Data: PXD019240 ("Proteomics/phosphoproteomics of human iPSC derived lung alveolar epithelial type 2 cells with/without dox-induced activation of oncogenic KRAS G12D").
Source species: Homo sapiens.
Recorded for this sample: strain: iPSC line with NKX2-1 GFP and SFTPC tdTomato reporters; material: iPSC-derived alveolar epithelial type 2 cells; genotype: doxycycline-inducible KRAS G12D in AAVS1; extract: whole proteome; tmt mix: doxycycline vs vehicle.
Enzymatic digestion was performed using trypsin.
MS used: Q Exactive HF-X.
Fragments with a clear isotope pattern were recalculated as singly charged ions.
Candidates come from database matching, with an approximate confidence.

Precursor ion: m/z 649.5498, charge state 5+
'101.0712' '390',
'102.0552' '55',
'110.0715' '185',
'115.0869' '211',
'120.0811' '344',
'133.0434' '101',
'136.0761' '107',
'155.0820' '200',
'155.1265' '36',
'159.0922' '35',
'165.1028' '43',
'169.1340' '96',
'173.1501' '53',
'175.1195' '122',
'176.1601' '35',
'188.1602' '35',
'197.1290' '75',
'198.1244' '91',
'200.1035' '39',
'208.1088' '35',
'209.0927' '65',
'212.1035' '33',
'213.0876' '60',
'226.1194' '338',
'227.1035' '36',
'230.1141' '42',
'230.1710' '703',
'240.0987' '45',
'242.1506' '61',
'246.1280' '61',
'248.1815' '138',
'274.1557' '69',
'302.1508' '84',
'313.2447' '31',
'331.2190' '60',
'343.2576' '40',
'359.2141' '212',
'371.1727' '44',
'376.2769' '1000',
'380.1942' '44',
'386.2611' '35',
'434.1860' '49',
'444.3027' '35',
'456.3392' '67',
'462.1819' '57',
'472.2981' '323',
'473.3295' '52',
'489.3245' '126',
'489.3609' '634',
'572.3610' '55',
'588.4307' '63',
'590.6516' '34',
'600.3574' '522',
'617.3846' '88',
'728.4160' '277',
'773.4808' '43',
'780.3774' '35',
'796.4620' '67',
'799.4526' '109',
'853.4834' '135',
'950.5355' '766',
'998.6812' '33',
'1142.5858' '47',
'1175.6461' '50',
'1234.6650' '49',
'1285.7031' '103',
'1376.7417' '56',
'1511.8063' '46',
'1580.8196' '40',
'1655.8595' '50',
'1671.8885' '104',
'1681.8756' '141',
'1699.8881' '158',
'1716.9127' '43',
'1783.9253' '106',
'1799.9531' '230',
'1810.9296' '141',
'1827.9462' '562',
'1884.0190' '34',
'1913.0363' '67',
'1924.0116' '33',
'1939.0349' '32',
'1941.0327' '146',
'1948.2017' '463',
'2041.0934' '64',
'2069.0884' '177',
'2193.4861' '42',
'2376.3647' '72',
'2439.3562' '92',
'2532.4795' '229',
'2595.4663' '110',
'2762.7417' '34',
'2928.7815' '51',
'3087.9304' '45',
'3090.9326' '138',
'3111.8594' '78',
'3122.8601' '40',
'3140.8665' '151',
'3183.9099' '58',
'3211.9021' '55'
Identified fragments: imm(Q) = 101.0712; imm(E) = 102.0552; imm(F) = 120.0811; imm(C(cam)) = 133.0434; PG internal = 155.0820; QP-CO internal = 198.1244; QA internal = 200.1035; PE-H2O internal = 209.0927; QT-H2O internal = 212.1035; QP internal = 226.1194; PE internal = 227.1035; QT internal = 230.1141; whole tag = 230.1710; LQ internal = 242.1506; PGF internal = 302.1508; a1 = 331.2190; b1 = 359.2141; y1 = 376.2769; PQPG internal = 380.1942; a2 = 444.3027; PGFC(+57.02) internal = 462.1819; b2 = 472.2981; y2 = 489.3609; a3 = 572.3610; b3 = 600.3574; b4 = 728.4160; y4 = 796.4620; b5 = 799.4526; y5 = 853.4834; y6 = 950.5355; y8 = 1175.6461; b9 = 1285.7031; b11 = 1511.8063; b12-H2O = 1580.8196; a13 = 1671.8885; b13-H2O = 1681.8756; b13 = 1699.8881; a14 = 1799.9531; b14-NH3 = 1810.9296; b14 = 1827.9462; a15 = 1913.0363; b15-NH3 = 1924.0116; b15 = 1941.0327; a16 = 2041.0934; b16 = 2069.0884
Plausible peptides:
1. (+229.16)-ELQQAQTTRPESTQIQPQPGFC(+57.02)IK(+229.16) | 0.99
Formula: C135[13C]8H233N37[15N]2O44S; Theoretical neutral mass: 3242.7123 Da; Mass error: +0.1 ppm; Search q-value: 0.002; Protein match: PIH1 domain-containing protein 1 (PIH1D1, Q9NWS0); Position in protein: 34-57; Species: Homo sapiens; Order not shown by the fragments: Q6-R9, P10-E11, S12-T13, P17-Q18, F21-C22